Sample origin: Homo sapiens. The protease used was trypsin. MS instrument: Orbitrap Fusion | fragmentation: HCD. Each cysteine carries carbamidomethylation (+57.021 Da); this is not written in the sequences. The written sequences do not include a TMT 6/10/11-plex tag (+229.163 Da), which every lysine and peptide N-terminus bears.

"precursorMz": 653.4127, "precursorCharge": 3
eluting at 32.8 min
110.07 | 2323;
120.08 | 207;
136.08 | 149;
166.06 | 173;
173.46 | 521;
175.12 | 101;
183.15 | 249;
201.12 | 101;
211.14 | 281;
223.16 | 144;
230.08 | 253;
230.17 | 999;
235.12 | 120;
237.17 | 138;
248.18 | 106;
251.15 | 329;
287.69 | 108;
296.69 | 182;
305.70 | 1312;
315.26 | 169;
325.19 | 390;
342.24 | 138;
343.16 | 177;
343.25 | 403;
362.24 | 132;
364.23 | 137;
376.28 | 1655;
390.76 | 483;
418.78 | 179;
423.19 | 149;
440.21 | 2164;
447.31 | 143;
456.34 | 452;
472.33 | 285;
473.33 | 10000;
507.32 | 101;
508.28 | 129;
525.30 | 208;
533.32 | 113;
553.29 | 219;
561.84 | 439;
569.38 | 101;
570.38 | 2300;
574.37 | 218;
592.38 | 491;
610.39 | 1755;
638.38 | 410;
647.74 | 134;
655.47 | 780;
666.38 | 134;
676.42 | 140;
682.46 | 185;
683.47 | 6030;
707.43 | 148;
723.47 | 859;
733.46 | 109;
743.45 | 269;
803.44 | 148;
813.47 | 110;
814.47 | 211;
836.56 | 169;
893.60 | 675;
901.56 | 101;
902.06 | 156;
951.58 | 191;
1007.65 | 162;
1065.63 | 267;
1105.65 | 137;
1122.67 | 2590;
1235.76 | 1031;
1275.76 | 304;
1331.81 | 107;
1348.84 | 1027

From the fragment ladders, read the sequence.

Taking the precursor at m/z 653.4127 with its charge of 3+, we get a neutral mass of 1957.216 Da.

Starting from water plus a proton (19.018), the y series reads from the C-terminus:
y1 376.28: +357.26 = K(+229.16)
y2 473.33: +97.05 = P
y3 610.39: +137.06 = H
y4 723.47: +113.08 = L/I
y5 836.56: +113.09 = L/I
y6 951.58: +115.02 = D
y7 1065.63: +114.05 = N
y9 1275.76: +210.13 = a mass that would fit L/I + P
From the end of the y ladder to the whole peptide (MH+): 682.46 = a stretch of undetermined residues

Stepping through the b ions from the N-terminus, beginning from a proton (1.007):
b1 343.25: +342.24 = L/I with the terminal +229.16
b2 456.34: +113.09 = L/I
b3 570.38: +114.04 = N
b4 683.47: +113.09 = L/I
b6 893.60: +210.13 = a mass that would fit L/I + P
b7 1007.65: +114.05 = N
b8 1122.67: +115.02 = D
b9 1235.76: +113.09 = L/I
b10 1348.84: +113.08 = L/I
Delta mass, final b ion to full peptide (MH+ minus water): 591.37 = a stretch of undetermined residues

Partial sequence: LLNL(210.13 Da)NDLLHPK. Mass does not tell L from I, so L stands for either.

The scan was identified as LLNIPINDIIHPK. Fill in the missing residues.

210.13: PI, 210.137 by calculation
Whole peptide: calculated 1957.213 Da, measured 1957.216.

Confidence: high
Peak labels:
110.07  imm H
183.15  int IP-CO
211.14  int IP
223.16  int IH-CO
230.08  int ND
230.17  cleaved tag
235.12  int HP
237.17  y2^2
251.15  int IH
305.70  y3^2
315.26  a1
325.19  int NIP
343.16  int IND
343.25  b1
362.24  y4^2
364.23  int IIH
376.28  y1
418.78  y5^2
440.21  int PIND
456.34  b2
473.33  y2
533.32  y7^2
570.38  b3
592.38  y3-H2O
610.39  y3
638.38  y9^2
647.74  prec-NH3^3
655.47  a4
666.38  int PINDII
683.47  b4
723.47  y4
743.45  b11^2
836.56  y5
893.60  b6
951.58  y6
1007.65  b7
1065.63  y7
1105.65  b8-NH3
1122.67  b8
1235.76  b9
1275.76  y9
1331.81  b10-NH3
1348.84  b10